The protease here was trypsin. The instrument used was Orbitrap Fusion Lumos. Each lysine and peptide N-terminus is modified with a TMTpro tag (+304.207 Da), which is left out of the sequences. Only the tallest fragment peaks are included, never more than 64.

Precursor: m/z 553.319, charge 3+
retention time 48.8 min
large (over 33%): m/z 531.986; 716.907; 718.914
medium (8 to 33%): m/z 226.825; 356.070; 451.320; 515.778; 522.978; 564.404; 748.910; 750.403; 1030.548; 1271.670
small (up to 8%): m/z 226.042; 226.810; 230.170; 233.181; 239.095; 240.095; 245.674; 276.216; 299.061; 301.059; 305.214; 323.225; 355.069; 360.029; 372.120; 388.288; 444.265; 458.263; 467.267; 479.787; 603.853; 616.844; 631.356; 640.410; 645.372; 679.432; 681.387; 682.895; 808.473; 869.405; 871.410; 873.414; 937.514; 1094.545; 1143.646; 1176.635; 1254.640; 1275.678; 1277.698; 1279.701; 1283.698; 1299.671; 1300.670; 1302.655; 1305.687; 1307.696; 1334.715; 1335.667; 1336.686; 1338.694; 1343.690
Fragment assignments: 451.320 is y(1), 564.404 is y(2), 679.432 is y(3), 808.473 is y(4), 937.514 is y(5), 603.853 is y(7)^2+, 1094.545 is b(6), 1030.548 is b(6)-CH4SO, 531.986 is precursor-CH4SO^3+, 305.214 is intact tag
Best hit: M[+15.9949]RIEEDLK [0.90]
Modified residues: oxidation on M1; Formula: C59[13C]14H126N14[15N]4O22S; Share of listed intensity explained: 33%; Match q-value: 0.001; Measured neutral mass: 1656.935 Da; Residues whose order the peaks leave open: R2-I3